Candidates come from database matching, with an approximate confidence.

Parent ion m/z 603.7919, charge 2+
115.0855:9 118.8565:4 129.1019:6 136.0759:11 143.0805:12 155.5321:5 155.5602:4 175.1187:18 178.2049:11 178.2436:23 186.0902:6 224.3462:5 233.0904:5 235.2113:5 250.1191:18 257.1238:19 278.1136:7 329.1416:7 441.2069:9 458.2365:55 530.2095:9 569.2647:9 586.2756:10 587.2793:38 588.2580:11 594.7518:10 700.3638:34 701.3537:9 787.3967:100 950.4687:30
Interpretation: AANYSIEPADR (near certain, 99%)
Molecular formula: C51H79N15O19
Calculated monoisotopic mass: 1205.5677 Da
Mass error: +1.3 ppm
Intensity explained: 74%
Bonds covered: 7 of 10
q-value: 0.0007
Protein match: Uncharacterized protein (I4F81_002912, A0ACC3BRV4)
Position in protein: 861-871
Neutral mass: 1205.569 Da
Peak identities: 175.12 y1; 458.24 y4; 587.28 y5; 700.36 y6; 787.40 y7; 950.47 y8; 143.08 b2; 257.12 b3; 441.21 y4-NH3; 569.26 y5-H2O; 115.09 a2; 250.12 int NY-CO; 278.11 int NY; 136.08 imm(Y)

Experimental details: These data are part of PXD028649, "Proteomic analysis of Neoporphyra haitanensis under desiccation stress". This sample is of Pyropia haitanensis origin. Experimental condition: material: thalli; treatment: desiccation to 5% relative water content. Protein digestion was performed with trypsin. Peptides were fragmented with HCD and the spectra were recorded on Orbitrap Fusion Lumos.